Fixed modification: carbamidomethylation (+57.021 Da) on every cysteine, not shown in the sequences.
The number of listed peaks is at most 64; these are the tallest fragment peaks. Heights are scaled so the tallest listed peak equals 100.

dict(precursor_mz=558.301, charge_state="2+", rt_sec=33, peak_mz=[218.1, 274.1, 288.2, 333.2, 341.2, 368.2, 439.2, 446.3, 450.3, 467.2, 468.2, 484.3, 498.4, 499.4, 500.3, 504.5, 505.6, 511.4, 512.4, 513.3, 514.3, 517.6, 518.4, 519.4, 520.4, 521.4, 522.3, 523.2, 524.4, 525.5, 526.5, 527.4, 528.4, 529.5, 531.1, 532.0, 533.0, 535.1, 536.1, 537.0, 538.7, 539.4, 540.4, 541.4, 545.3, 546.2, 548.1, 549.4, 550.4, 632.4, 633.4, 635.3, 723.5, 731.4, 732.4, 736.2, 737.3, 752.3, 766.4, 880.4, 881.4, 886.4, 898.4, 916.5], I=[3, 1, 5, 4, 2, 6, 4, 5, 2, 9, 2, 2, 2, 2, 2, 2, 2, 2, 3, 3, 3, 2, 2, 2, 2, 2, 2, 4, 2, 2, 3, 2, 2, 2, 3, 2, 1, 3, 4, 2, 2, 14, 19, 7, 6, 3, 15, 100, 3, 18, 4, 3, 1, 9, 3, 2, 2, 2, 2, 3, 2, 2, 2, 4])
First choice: QAGQVSVIDAK - high
Theoretical neutral mass: 1114.5982 Da
Matched intensity: 54%
Cleavages seen: 7 of 10
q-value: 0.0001
Precursor neutral mass: 1114.587 Da
Annotated peaks: y2 at 218.1 | y3 at 333.2 | b4-NH3 at 368.2 | y4 at 446.3 | b5-NH3 at 467.2 | b5-NH3+i at 468.2 | y5 at 545.3 | y5+i at 546.2 | prec-H2O^2 at 549.4 | y6 at 632.4 | y6+i at 633.4 | y7 at 731.4 | y7+i at 732.4 | b8-NH3 at 766.4 | b9-H2O at 880.4 | y9 at 916.5

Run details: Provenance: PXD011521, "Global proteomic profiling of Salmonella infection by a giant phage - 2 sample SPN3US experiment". Digestion enzyme: trypsin. MS/MS acquired on LTQ Orbitrap Velos. Low-resolution MS/MS; allow 0.5 m/z on fragment masses.